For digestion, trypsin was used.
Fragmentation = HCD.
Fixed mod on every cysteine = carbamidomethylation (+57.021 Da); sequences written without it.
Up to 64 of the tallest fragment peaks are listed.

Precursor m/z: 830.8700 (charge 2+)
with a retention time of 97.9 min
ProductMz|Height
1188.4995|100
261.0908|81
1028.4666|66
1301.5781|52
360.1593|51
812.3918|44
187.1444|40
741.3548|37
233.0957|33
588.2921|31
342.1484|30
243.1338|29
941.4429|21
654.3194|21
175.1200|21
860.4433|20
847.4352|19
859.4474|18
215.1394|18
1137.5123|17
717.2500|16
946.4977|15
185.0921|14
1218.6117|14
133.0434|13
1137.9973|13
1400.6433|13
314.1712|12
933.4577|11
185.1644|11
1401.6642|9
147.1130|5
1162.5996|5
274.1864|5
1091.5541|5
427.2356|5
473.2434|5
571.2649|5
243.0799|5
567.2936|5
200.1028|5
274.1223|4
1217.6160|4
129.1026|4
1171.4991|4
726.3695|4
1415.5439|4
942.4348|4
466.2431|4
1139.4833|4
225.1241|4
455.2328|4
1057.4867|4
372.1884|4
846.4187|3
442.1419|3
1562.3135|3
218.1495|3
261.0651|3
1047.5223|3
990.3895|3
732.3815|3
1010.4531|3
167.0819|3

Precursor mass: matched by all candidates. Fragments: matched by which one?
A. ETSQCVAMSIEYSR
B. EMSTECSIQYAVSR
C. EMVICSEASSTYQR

C, peptide EMVICSEASSTYQR.

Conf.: 99%
Interpreted peaks:
133.0434 immonium C(cam)
175.1200 y1
233.0957 a2
243.0799 b2-H2O
261.0908 b2
274.1223 internal IC
342.1484 b3-H2O
360.1593 b3
455.2328 b4-H2O
466.2431 y3
473.2434 b4
567.2936 y4
654.3194 y5
741.3548 y6
812.3918 y7
941.4429 y8
1010.4531 y9-H2O
1028.4666 y9
1188.4995 y10
1301.5781 y11
1400.6433 y12